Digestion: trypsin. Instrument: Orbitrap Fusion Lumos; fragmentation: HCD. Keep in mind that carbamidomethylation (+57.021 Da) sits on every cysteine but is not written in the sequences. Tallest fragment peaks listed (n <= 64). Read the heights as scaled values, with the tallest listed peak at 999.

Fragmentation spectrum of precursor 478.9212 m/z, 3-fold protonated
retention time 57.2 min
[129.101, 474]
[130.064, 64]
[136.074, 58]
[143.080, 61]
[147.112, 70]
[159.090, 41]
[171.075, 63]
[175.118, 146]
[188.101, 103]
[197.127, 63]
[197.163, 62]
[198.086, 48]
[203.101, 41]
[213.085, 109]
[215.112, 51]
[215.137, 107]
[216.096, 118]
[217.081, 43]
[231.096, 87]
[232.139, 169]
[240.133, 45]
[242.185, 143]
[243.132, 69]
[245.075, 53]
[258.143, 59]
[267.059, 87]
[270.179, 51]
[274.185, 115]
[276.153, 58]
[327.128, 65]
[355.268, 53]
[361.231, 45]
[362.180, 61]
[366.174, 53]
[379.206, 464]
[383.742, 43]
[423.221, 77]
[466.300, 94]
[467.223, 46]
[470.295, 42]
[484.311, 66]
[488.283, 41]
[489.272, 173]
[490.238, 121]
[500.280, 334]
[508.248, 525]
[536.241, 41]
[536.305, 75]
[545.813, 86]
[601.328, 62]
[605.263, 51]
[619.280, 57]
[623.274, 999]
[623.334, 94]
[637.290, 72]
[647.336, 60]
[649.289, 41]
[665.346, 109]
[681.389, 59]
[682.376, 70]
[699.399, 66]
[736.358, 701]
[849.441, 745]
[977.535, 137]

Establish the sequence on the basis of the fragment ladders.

The precursor at m/z 478.9212, charge 3+, has a neutral mass of 1433.742 Da.

Reading the y ions from the C-terminus, with water plus a proton (19.018) as the start:
y1 175.118: +156.100 = R
y2 232.139: +57.021 = G
y3 379.206: +147.067 = F
y4 508.248: +129.042 = E
y5 623.274: +115.026 = D
y6 736.358: +113.084 = L/I
y7 849.441: +113.083 = L/I
y8 977.535: +128.094 = K
The last y ion falls 457.21 short of MH+, which corresponds to a stretch that the mass alone does not identify

b fragments, read from the N-terminus, starting with one proton (1.007):
b2 216.096: +215.089 = a gap, perhaps N + T, or Q + S
b(n) 699.399: +483.303 = a stretch that the mass alone does not identify

Joining the ladders at b 216.096 and y 977.535: 242.13 = a gap, perhaps E + L/I, or K + N

Reading, N- to C-terminus: {215.089}{242.13}KLLDEFGR (unresolved stretches are given as masses). L = Leu or Ile.

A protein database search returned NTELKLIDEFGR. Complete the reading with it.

215.089 = NT (calculated 215.091)
242.13 = EL (calculated 242.127)
The whole peptide comes to 1433.751 Da, against 1433.742 measured.

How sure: confident
What each peak is: y1 +R at 175.118, y2 +G at 232.139, y3 +F at 379.206, y4 +E at 508.248, y5 +D at 623.274, y6 +I at 736.358, y7 +L at 849.441, y8 +K at 977.535, y8++ at 489.272, y9++ +L at 545.813, b2 +NT at 216.096, b6 at 699.399, y2-NH3 at 215.112, y3-NH3 at 362.180, y4-H2O at 490.238, y5-H2O at 605.263, y10-H2O++ at 601.328, b2-H2O at 198.086, b3-H2O at 327.128, b6-H2O at 681.389, b6-NH3 at 682.376, a2 at 188.101, internal TE-CO at 203.101, internal TE-H2O at 213.085, internal EL-CO at 215.137, internal DE-CO at 217.081, internal TE at 231.096, internal LK at 242.185, internal EL at 243.132, internal DE at 245.075, internal LKL at 355.268, internal KLID at 470.295, internal ELKL at 484.311